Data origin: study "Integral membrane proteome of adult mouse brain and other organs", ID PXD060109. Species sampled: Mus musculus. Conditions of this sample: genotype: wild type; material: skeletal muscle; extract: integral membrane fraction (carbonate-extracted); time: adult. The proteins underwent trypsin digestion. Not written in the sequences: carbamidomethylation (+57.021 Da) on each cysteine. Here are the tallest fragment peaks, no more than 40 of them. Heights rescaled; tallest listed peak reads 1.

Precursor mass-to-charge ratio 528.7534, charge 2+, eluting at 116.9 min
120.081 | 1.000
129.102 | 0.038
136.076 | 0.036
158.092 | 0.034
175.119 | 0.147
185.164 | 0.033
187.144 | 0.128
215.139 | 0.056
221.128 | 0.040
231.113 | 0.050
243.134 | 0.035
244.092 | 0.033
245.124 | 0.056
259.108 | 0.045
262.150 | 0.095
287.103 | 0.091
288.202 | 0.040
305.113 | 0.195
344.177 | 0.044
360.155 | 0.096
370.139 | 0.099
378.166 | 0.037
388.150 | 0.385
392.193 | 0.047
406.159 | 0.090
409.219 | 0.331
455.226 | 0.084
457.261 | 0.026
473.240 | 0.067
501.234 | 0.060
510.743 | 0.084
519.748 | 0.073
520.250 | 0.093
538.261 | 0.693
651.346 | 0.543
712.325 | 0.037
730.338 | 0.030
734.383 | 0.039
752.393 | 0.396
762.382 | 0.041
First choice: (fo)-EFTLEFSR
Est. probability: 85%
Also possible: something unlisted (prob. 15%)
Modified residues: formylation on the N-terminus | Chemical formula: C48H69N11O16 | Calculated monoisotopic mass: 1055.4924 Da | Precursor error: -0.1 ppm | Intensity explained: 83% | Bond coverage: 6 of 7
Fragment annotation: immonium F 120.081; y1-NH3+ 158.092; y1+ 175.119; int(TL-CO) 187.144; int(TL) 215.139; int(LE) 243.134; y2-NH3+ 245.124; y2+ 262.150; b2-H2O+ 287.103; b2+ 305.113; a3+ 378.166; b3-H2O+ 388.150; y3-NH3+ 392.193; b3+ 406.159; y3+ 409.219; b4-H2O+ 501.234; parent-H2O++ 519.748; y4-H2O+ 520.250; y4+ 538.261; y5+ 651.346; y6-H2O+ 734.383; y6+ 752.393